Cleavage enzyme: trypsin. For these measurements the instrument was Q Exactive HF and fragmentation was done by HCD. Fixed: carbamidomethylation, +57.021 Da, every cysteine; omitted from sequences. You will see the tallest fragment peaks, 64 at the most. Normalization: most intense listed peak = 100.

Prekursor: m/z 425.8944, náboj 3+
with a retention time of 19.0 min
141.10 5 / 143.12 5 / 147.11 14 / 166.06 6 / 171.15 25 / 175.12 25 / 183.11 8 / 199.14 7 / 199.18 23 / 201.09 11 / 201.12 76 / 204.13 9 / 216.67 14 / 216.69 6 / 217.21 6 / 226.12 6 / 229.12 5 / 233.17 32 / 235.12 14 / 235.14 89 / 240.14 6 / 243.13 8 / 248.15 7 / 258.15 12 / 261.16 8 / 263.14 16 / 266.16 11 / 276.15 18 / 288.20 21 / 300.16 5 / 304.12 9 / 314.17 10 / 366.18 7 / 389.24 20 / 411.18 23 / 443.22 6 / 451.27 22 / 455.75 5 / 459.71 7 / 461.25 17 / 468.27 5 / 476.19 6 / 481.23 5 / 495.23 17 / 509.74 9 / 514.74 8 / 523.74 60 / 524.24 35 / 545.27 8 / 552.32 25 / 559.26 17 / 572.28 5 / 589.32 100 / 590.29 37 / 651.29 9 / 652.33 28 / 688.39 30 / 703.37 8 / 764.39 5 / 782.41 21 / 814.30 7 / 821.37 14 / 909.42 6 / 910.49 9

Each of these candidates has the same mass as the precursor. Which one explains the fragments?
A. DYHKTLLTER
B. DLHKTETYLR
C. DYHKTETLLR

B, which is DLHKTETYLR. Number of matched b and y ions: 1 for A, 8 for B and 2 for C.

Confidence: 0.99
Peaks accounted for:
201.12 a(2)
175.12 y(1)
552.32 y(4)
451.27 y(3)
782.41 y(6)
288.20 y(2)
366.18 b(3)
764.39 y(6)-H2O
229.12 b(2)
455.75 y(7)(2+)